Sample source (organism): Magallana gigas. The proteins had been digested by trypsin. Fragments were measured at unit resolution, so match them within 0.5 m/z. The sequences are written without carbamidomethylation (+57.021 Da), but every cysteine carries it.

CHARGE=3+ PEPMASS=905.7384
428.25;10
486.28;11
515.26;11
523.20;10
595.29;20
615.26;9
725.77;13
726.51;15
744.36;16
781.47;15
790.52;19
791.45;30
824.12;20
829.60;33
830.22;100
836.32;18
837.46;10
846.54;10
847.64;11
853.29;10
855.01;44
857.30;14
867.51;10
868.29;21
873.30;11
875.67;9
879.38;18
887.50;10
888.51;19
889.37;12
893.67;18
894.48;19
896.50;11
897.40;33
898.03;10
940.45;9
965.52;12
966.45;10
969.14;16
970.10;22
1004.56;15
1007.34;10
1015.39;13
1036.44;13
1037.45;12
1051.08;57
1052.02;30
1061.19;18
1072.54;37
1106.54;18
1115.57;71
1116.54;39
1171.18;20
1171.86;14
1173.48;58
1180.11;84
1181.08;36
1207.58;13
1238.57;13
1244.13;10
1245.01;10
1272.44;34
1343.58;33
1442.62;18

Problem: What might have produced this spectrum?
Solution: LDKEEYNDEEREEAEQIYEQR [99%]

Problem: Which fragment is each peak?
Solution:
y4+ 595.29
y6+ 836.32
y7+ 965.52
y8+ 1036.44
y11++ 725.77
y12++ 790.52
y13++ 855.01
y16++ 1051.08
y17++ 1115.57
y18++ 1180.11
y19++ 1244.13
y20+++ 868.29
b4+ 486.28
b5+ 615.26
b8+ 1007.34
b15++ 940.45
b16++ 1004.56
b17++ 1061.19
y6+ iso1 837.46

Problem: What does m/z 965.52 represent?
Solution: m/z 965.52 corresponds to y7+, i.e. the last 7 residues (EQIYEQR), charge 1+.